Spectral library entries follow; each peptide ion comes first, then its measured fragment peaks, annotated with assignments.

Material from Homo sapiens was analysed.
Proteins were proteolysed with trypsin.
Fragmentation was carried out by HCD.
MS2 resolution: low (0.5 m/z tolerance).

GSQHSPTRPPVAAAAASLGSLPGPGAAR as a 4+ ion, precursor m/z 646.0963
<pre>
210.05; 7
212.06; 6
213.21; 3
215.16; 3
225.17; 3
226.21; 2
236.14; 4
240.23; 5
243.14; 6
244.06; 2
283.16; 11
301.16; 2
313.25; 9 "y7++"
313.75; 3
325.20; 2
382.30; 4
410.22; 5 "b4"
414.26; 3
469.20; 2
471.29; 10 "y5"
472.19; 2 "y5 M+1"
479.24; 2 "b5-H2O"
497.19; 7 "b5"
498.23; 3 "b5 M+1"
499.36; 2
528.33; 11 "y6"
529.34; 5 "y6 M+1"
551.23; 3
608.26; 6
625.40; 100 "y7"
626.41; 34 "y7 M+1"
627.35; 6
628.28; 5
643.94; 4
679.35; 6
679.80; 7
680.39; 3
714.81; 8
715.26; 9 "b15++"
715.74; 5
750.42; 8
750.92; 6
751.50; 4
779.47; 7
780.40; 2
784.91; 15 "b17-H2O++"
785.42; 7
785.99; 6
787.49; 2
793.86; 8 "b17++"
794.38; 6
794.92; 4
825.48; 4 "y9"
850.48; 3 "b18++"
851.44; 4 "b8"
852.31; 2 "b8 M+1"
878.61; 23
879.47; 7
882.57; 7 "y10"
883.52; 4 "y10 M+1"
913.93; 6
991.53; 9
992.64; 3
1072.69; 2
</pre>
ID confidence: 99%